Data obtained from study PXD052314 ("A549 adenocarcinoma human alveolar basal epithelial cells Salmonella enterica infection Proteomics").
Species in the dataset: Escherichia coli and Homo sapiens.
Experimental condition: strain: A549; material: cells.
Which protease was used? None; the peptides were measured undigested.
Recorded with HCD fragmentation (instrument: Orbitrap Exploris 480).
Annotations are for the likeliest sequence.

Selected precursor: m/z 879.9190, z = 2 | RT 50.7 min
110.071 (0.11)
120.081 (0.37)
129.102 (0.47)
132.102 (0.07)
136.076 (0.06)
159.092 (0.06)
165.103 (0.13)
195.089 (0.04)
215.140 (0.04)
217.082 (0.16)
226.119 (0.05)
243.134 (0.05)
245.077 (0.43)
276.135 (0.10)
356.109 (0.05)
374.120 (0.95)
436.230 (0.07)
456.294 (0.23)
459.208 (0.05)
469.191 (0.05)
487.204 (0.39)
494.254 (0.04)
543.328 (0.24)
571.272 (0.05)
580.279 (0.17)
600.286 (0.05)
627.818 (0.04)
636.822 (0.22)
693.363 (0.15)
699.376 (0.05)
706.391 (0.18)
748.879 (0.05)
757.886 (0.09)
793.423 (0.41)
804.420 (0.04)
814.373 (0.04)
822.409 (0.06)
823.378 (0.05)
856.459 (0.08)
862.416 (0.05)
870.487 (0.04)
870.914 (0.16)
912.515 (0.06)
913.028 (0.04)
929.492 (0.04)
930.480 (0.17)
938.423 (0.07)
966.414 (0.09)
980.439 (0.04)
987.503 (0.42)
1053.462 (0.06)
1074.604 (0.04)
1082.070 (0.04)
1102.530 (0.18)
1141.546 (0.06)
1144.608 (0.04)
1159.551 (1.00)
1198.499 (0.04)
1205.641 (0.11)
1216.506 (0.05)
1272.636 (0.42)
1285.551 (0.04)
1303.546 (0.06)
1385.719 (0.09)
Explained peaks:
y1	132.102
y4	456.294
y5	543.328
y6	706.391
y7	793.423
y8	930.480
y9	987.503
y9++	494.254
y10	1102.530
y11	1159.551
y11++	580.279
y12	1272.636
y12++	636.822
y13	1385.719
y13++	693.363
y14++	757.886
y15++	822.409
b2	245.077
b3	374.120
b4	487.204
b5	600.286
b9	966.414
b11	1216.506
b12	1303.546
b15++	814.373
y11-H2O	1141.546
y11-H2O++	571.272
y12-H2O++	627.818
y14-H2O++	748.879
b3-H2O	356.109
b4-H2O	469.191
b11-H2O	1198.499
a2	217.082
a4	459.208
a9	938.423
precursor-H2O++	870.914
int. GH	195.089
int. EL-CO	215.140
int. EL	243.134
imm. H	110.071
imm. Y	136.076
Peptide matches:
1) DEELLGDGHSYSPRAI, probability 0.99
Mods: none
Elemental formula: C75H115N21O28
Calculated monoisotopic mass: 1757.8220 Da
Precursor mass error: +0.8 ppm
Share of listed intensity explained: 78%
Cleavages seen: 13 of 15
Organism: Homo sapiens
Observed mass: 1757.823 Da
Order not shown by the fragments: P13-A15